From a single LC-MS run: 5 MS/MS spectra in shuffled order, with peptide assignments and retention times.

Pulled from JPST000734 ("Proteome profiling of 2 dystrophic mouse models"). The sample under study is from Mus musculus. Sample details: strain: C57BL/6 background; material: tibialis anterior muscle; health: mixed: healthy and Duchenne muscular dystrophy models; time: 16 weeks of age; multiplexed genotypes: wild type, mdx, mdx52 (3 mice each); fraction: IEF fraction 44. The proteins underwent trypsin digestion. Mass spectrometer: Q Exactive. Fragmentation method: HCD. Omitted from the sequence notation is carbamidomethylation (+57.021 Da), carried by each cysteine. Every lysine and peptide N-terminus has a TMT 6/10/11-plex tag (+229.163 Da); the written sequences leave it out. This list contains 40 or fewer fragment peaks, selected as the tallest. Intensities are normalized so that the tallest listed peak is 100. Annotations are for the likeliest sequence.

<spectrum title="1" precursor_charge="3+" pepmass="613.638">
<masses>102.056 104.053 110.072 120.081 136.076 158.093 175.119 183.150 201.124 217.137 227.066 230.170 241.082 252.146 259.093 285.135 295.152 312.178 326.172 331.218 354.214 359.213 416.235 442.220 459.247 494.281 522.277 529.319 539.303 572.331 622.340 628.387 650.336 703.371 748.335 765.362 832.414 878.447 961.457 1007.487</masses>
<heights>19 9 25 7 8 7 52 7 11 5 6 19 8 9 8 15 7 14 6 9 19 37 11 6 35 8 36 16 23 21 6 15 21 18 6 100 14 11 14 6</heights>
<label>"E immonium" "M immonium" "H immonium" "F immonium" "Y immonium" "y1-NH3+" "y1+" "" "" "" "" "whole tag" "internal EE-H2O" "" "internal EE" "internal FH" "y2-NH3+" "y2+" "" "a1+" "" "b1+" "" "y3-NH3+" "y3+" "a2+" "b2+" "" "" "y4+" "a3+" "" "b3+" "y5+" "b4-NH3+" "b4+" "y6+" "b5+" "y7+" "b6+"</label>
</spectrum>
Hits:
1) EYQDIEEMIFHR (secure, 99%)
Eluted at 54.5 min

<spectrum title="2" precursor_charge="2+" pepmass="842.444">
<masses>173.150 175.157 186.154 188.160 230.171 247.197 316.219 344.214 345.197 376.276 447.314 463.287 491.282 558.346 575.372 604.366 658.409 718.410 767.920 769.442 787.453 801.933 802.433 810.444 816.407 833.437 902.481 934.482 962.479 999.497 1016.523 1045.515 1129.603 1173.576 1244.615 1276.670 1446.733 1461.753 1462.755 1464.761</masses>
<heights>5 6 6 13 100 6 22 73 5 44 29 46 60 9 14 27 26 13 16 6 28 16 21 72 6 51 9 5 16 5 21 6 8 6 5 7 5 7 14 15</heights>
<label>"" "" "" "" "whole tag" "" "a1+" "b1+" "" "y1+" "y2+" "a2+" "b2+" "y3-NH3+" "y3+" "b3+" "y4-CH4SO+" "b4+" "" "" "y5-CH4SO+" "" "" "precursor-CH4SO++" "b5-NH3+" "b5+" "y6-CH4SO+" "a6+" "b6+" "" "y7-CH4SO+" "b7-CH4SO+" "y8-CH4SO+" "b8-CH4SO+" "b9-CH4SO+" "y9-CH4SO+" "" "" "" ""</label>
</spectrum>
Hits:
1) NFINDEM[Oxidation]QAK (secure, 99%)
Eluted at 36.0 min

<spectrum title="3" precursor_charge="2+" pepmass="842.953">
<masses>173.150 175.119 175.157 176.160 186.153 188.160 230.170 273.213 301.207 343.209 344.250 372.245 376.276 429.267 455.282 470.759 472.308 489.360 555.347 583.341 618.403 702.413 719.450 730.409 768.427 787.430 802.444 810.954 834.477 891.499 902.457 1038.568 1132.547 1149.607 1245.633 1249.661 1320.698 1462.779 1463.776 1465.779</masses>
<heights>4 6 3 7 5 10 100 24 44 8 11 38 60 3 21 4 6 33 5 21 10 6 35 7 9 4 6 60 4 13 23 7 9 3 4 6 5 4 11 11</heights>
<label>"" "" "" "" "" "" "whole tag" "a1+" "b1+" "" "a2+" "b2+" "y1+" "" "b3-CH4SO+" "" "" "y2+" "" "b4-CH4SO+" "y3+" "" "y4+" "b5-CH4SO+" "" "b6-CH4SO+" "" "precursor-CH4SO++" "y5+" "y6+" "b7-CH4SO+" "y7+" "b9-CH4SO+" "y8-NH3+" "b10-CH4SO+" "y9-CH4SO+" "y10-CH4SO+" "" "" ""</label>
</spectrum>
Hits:
1) AAM[Oxidation]QFGDTEIK (secure, 99%)
Eluted at 37.9 min

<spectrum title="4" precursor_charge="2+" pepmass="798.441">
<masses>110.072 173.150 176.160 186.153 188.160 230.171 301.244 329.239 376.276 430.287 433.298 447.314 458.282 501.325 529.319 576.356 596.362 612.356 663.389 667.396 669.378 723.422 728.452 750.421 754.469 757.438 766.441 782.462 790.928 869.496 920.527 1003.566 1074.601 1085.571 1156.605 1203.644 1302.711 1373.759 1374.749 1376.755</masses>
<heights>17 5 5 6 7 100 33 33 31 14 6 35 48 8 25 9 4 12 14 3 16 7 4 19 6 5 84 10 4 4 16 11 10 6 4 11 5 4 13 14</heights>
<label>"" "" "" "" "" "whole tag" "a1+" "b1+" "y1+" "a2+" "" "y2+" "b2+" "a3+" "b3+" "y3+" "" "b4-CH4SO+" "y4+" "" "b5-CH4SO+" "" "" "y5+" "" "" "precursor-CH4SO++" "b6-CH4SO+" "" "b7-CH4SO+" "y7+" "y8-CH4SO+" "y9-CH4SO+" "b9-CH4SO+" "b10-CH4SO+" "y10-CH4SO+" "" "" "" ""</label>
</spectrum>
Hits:
1) VEAM[Oxidation]GISSEAK (secure, 99%)
Eluted at 33.0 min

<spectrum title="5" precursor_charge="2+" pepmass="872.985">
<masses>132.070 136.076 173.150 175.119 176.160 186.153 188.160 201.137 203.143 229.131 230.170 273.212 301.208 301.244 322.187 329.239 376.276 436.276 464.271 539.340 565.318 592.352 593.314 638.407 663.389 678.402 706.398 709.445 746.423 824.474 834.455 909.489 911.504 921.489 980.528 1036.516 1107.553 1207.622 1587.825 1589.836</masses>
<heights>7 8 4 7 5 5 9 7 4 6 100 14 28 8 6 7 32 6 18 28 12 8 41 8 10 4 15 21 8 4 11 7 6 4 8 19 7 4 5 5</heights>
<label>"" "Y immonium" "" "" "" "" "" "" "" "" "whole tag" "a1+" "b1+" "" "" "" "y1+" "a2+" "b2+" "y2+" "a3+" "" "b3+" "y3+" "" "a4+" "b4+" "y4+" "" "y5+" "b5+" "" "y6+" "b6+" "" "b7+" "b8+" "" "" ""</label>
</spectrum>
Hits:
1) AYELQSDAVYK (secure, 99%)
Eluted at 42.6 min